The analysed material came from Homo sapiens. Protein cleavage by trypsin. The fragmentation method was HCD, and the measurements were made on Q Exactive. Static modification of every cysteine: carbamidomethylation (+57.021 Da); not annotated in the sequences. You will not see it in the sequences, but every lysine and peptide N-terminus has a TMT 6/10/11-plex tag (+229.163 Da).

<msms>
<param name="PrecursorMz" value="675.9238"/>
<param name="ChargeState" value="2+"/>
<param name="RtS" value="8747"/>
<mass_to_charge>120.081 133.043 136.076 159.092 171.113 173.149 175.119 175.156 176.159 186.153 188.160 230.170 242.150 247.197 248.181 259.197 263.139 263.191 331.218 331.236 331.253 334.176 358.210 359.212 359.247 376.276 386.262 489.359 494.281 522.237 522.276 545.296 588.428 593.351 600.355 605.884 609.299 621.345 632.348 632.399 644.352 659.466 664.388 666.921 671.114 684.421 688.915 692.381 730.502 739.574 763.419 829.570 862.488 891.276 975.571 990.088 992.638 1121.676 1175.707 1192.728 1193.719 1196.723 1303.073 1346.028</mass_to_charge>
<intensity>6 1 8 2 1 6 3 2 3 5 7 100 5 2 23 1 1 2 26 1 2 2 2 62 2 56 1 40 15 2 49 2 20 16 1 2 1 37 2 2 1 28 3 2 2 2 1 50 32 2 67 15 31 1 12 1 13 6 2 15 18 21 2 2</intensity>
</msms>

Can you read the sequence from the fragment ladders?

Given a precursor m/z of 675.9238 and a charge of 2+, the neutral mass equals 1349.833 Da.

y series read C-terminus first; origin at water plus a proton (19.018):
y1 376.276: +357.258 = K(+229.16)
y2 489.359: +113.083 = L/I
y3 588.428: +99.069 = V
y4 659.466: +71.038 = A
y5 730.502: +71.036 = A
y6 829.570: +99.068 = V
y7 992.638: +163.068 = Y
Remainder from the last y ion to MH+: 358.20 = E with the terminal +229.16

Starting from a proton (1.007), the b series reads from the N-terminus:
b1 359.212: +358.205 = E with the terminal +229.16
b2 522.276: +163.064 = Y
b3 621.345: +99.069 = V
b4 692.381: +71.036 = A
b5 763.419: +71.038 = A
b6 862.488: +99.069 = V
b7 975.571: +113.083 = L/I
The gap from the last b ion to the whole peptide (MH+, less water) is 357.26, which corresponds to K(+229.16)

Match: EYVAAVLK, calculated mass 1349.832 Da. Telling L from I takes more than these masses.

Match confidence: firm, 99%
Assigned peaks: Y immonium = 136.076 | VA internal = 171.113 | whole tag = 230.170 | VAA internal = 242.150 | YV internal = 263.139 | a1 = 331.218 | YVA internal = 334.176 | b1 = 359.212 | y1-17 = 359.247 | y1 = 376.276 | y2 = 489.359 | a2 = 494.281 | b2 = 522.276 | y3 = 588.428 | a3 = 593.351 | b3 = 621.345 | y4 = 659.466 | a4 = 664.388 | precursor-18^2+ = 666.921 | b4 = 692.381 | y5 = 730.502 | b5 = 763.419 | y6 = 829.570 | b6 = 862.488 | b7 = 975.571 | y7 = 992.638